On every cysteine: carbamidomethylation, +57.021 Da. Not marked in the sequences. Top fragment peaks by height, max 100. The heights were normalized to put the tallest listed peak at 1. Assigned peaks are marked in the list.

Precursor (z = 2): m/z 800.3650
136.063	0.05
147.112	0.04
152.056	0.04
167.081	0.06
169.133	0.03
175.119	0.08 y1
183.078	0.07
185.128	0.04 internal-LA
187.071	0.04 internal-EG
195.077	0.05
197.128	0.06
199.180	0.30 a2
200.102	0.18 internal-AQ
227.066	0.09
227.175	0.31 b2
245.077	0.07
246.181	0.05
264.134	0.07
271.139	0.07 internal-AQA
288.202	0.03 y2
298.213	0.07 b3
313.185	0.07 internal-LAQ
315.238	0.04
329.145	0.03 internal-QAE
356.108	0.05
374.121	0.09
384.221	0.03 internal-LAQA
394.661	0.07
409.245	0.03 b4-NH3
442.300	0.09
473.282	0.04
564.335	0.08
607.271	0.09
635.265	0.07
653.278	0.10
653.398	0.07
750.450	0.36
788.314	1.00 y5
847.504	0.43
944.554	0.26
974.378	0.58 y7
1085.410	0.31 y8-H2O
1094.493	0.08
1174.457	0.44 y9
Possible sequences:
- LLAQAEGEPCY(ph)IR [confident]
Monoisotopic mass: 1598.7164 Da; Precursor neutral mass: 1598.715 Da; Order not shown by the fragments: A5-E6, G7-E8, P9-Y11

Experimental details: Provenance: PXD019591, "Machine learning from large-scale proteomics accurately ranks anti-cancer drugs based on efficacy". The biological material was derived from Homo sapiens. Sample conditions: material: cancer cell line. Digestion: trypsin. Spectrometer: Q Exactive Plus.